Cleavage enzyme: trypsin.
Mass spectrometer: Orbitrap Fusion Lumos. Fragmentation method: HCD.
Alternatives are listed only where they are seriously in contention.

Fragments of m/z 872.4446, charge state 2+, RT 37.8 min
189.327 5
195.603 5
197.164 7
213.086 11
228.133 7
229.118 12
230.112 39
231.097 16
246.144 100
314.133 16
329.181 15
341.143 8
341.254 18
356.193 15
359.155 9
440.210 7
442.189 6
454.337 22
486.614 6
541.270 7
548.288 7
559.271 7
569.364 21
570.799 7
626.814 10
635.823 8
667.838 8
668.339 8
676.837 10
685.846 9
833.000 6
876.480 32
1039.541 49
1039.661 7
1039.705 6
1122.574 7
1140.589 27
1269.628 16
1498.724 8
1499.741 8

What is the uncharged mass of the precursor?
That works out to 1742.875 Da: (m/z − 1.00728) × 2.

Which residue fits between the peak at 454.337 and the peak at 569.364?
Subtraction gives 115.027, which matches the residue mass of aspartate (D) (115.027).

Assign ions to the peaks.
| m/z | ion |
|---|---|
| 213.086 | int TE-H2O |
| 228.133 | y2-H2O |
| 229.118 | y2-NH3 |
| 230.112 | int TQ |
| 231.097 | int TE |
| 246.144 | y2 |
| 329.181 | int TQV |
| 341.143 | int ETQ-H2O |
| 341.254 | b3 |
| 356.193 | y3-H2O |
| 359.155 | int ETQ |
| 454.337 | b4 |
| 569.364 | b5 |
| 570.799 | b10++ |
| 676.837 | b12-H2O++ |
| 685.846 | b12++ |
| 876.480 | b8 |
| 1039.541 | b9 |
| 1122.574 | b10-H2O |
| 1140.589 | b10 |
| 1269.628 | b11 |
| 1498.724 | b13 |

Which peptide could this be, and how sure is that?
KVLIDSGYYTETQVQ (0.99)